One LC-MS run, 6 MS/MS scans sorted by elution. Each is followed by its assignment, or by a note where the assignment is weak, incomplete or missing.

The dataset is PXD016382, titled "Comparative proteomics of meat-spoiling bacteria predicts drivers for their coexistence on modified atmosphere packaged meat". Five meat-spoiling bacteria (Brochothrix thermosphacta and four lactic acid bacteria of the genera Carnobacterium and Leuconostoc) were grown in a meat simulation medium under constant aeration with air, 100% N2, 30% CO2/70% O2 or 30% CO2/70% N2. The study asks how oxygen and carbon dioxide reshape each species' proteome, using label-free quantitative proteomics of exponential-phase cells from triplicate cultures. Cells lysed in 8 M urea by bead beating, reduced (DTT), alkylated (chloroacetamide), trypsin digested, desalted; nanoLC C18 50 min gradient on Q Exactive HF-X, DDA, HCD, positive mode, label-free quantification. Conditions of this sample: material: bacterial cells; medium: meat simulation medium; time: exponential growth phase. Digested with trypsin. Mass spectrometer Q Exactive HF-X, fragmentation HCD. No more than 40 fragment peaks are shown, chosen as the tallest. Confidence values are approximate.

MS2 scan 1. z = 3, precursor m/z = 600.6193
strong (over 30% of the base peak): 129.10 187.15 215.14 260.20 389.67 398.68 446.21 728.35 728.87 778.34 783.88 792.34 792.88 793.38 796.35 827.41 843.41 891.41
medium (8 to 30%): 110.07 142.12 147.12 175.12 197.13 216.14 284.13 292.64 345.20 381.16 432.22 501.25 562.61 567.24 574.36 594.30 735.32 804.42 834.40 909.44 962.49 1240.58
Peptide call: HPANM[+15.9949]QTIVGSM[+15.9949]NPDR (strong, 90%)
Interpreted peaks: 175.12: y(1) | 501.25: y(4) | 735.32: y(6) | 792.34: y(7) | 891.41: y(8) | 567.24: b(5) | 284.13: b(5)^2 | 796.35: b(7) | 398.68: b(7)^2 | 909.44: b(8) | 827.41: y(8)-CH4SO | 778.34: b(7)-H2O | 389.67: b(7)-H2O^2 | 446.21: b(8)-H2O^2 | 110.07: imm(H)

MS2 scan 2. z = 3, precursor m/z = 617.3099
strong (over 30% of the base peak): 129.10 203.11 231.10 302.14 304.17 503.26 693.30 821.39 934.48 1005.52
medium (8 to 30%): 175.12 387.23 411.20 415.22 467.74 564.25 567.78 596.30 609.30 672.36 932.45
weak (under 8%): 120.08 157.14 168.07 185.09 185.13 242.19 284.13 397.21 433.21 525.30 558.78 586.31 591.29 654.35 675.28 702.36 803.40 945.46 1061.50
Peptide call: KM[+15.9949]TELQGTSGFEHNVR (weak, 60%)
Interpreted peaks: 175.12: y(1) | 525.30: y(4) | 945.46: y(8) | 120.08: imm(F)

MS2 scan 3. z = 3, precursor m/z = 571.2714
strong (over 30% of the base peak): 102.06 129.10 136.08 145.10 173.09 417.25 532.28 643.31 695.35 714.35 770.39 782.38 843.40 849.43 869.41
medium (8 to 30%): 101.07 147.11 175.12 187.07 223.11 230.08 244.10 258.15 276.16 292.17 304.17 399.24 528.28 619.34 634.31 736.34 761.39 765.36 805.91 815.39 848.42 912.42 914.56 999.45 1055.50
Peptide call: RELEDAESSYDLER (very strong, 99%)
Interpreted peaks: 175.12: y(1) | 304.17: y(2) | 417.25: y(3) | 532.28: y(4) | 695.35: y(5) | 782.38: y(6) | 869.41: y(7) | 399.24: b(3) | 528.28: b(4) | 643.31: b(5) | 714.35: b(6) | 843.40: b(7) | 765.36: y(6)-NH3 | 912.42: b(8)-H2O | 999.45: b(9)-H2O | 187.07: internal-DA | 102.06: imm(E) | 136.08: imm(Y)

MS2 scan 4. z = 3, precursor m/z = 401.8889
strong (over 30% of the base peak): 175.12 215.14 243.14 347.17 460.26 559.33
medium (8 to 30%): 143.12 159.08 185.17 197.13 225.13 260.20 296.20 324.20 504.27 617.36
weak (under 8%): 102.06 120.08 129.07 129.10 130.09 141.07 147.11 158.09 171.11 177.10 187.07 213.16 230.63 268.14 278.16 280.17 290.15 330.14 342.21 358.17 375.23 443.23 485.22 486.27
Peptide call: [-17.0265]-QDLHAPLAVEK (weak, 40%)
Interpreted peaks: 147.11: y(1) | 375.23: y(3) | 130.09: y(1)-NH3

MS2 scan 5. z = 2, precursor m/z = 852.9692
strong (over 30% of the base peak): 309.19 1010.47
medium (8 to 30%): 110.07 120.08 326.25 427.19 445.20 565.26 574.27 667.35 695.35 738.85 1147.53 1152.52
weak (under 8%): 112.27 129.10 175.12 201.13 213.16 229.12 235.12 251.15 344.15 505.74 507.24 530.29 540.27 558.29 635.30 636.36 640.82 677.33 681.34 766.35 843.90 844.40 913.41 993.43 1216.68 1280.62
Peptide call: VILVKPQTFMNDSGR (strong, 90%)
Interpreted peaks: 175.12: y(1) | 1152.52: y(10) | 1280.62: y(11) | 640.82: y(11)^2 | 213.16: b(2) | 326.25: b(3) | 120.08: imm(F)
Apparently also in the isolation window: LDDTIHPFMQSMNR [z=2] - 229.12: b(2) | 344.15: b(3) | 445.20: b(4) | 507.24: y(4) | 558.29: b(5) | 635.30: y(5) | 695.35: b(6) | 766.35: y(6) | 913.41: y(7) | 1010.47: y(8) | 1147.53: y(9)

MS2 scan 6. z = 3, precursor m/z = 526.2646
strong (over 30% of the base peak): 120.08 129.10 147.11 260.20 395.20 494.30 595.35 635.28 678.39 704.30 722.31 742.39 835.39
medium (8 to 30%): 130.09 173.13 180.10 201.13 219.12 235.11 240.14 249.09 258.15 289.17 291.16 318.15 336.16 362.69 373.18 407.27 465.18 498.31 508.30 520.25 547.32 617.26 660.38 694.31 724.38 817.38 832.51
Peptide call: KEDFDSLM[+15.9949]TSFLK (very strong, 99%)
Interpreted peaks: 147.11: y(1) | 260.20: y(2) | 407.27: y(3) | 494.30: y(4) | 595.35: y(5) | 742.39: y(6) | 258.15: b(2) | 373.18: b(3) | 520.25: b(4) | 635.28: b(5) | 722.31: b(6) | 835.39: b(7) | 129.10: y(1)-H2O | 130.09: y(1)-NH3 | 289.17: y(5)-H2O^2 | 678.39: y(6)-CH4SO | 724.38: y(6)-H2O | 362.69: y(6)-H2O^2 | 240.14: b(2)-H2O | 617.26: b(5)-H2O | 704.30: b(6)-H2O | 817.38: b(7)-H2O | 694.31: a(6) | 173.13: internal-SL-CO | 201.13: internal-SL | 235.11: internal-SF | 249.09: internal-M[+15.9949]T | 318.15: internal-TSF-H2O | 336.16: internal-TSF | 120.08: imm(F)